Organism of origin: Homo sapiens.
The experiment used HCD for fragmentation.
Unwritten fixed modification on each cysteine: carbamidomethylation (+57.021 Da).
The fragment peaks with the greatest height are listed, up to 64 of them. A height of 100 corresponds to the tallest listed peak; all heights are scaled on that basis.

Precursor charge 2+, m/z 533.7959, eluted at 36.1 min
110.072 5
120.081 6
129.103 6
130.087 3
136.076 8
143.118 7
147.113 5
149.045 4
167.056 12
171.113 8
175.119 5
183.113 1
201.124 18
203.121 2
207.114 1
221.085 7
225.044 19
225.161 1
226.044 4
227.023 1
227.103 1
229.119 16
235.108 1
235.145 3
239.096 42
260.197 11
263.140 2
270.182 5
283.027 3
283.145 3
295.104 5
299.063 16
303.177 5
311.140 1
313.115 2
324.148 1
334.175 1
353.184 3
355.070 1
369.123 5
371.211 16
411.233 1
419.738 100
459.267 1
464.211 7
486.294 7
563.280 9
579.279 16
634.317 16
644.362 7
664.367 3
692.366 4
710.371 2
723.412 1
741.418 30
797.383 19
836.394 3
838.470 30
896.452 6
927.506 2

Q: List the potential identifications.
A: VEPPSAPELK (almost certain, 99%)

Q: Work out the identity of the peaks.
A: y8++ = 419.74, y8 = 838.47, y7 = 741.42, a2 = 201.12, y7++ = 371.21, b2 = 229.12, internal PPSAPE = 579.28, y2 = 260.20, b6-H2O = 563.28, y4 = 486.29, y6 = 644.36, y1-H2O = 129.10, y1 = 147.11, y1-NH3 = 130.09, internal PPSA = 353.18, internal EP = 227.10, y7-H2O = 723.41
Probably mixed in: GIVYAVSSDR [z=2] - b2 = 171.11, y1 = 175.12, b3 = 270.18, y4 = 464.21, y6 = 634.32, y7 = 797.38, y8 = 896.45